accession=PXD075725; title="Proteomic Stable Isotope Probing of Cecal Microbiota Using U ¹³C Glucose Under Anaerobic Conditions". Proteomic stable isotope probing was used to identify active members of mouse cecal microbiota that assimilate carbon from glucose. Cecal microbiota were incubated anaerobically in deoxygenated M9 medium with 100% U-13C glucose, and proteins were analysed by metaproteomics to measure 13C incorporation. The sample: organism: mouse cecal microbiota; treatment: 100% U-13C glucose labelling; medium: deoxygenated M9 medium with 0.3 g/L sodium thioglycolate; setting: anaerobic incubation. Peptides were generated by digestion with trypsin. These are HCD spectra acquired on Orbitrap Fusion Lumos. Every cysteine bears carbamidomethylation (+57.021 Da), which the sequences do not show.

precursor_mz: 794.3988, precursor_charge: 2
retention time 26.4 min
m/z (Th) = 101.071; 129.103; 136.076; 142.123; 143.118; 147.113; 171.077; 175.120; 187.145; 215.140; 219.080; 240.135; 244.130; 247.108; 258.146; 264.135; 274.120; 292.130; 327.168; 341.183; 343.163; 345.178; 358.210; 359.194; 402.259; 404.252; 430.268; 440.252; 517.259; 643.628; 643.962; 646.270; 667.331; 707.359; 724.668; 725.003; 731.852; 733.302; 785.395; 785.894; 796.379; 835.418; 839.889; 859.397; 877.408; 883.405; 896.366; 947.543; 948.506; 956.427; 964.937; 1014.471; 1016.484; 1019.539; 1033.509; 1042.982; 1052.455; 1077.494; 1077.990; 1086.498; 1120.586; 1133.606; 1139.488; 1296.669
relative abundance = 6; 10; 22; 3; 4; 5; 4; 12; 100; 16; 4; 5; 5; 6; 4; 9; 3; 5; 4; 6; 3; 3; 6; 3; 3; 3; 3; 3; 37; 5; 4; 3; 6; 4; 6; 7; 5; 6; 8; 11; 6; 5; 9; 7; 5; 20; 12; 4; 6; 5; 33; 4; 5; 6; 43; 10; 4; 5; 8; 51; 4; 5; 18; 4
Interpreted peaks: [(101.07, "a1"), (129.10, "y1-H2O"), (136.08, "Imm-Y"), (147.11, "y1"), (258.15, "y2-H2O"), (264.14, "a2"), (274.12, "b2-H2O"), (292.13, "b2"), (404.25, "y3"), (785.40, "parent-H2O++"), (785.89, "parent-NH3++"), (947.54, "y8"), (1133.61, "y10"), (1296.67, "y11")]
Interpretation: QYYGETSEILKEK, probability 0.90
Elemental formula: C71H110N16O25
Precursor mass error: +0.2 ppm
Share of listed intensity explained: 16%
Precursor neutral mass: 1586.783 Da
Stretches of unproven order: Q1-Y2, G4-E5, T6-L10, K11-E12